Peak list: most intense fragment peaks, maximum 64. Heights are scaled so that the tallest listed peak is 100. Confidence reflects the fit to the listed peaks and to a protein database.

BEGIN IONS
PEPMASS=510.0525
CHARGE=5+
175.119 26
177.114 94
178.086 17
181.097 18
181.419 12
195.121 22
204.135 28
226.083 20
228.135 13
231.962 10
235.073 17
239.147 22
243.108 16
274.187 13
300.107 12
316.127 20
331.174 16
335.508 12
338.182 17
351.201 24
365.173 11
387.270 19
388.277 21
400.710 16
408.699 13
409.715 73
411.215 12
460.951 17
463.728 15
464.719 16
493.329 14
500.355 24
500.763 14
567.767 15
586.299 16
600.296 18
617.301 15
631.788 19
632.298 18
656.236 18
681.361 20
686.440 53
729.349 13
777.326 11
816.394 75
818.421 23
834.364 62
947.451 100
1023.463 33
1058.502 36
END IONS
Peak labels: 204.135 -> y2 | 351.201 -> y3 | 617.301 -> y5 | 816.394 -> y7 | 408.699 -> y7++ | 1058.502 -> y9 | 586.299 -> y10++ | 235.073 -> b2 | 834.364 -> b8 | 947.451 -> b9 | 631.788 -> b11++ | 463.728 -> y8-H2O++
Candidate: SM[Oxidation]GGKEDLIWELLNQAQEHFGK
Match confidence: probable, 90%
Modifications: oxidation on M2
Elemental formula: C112H172N30O36S
Precursor mass error: -0.4 ppm
Bonds covered: 10 of 21
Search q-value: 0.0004
From protein: Serotransferrin (TF, P02787)
Protein positions: 274-295
Taxon: Homo sapiens
Observed mass: 2545.226 Da

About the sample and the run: Origin (species): Homo sapiens. Conditions of this sample: material: cerebrospinal fluid. The proteins had been digested by trypsin. Instrument for these spectra: Q Exactive. Fragment m/z values are singly charged equivalents where a charge could be assigned, and as recorded otherwise.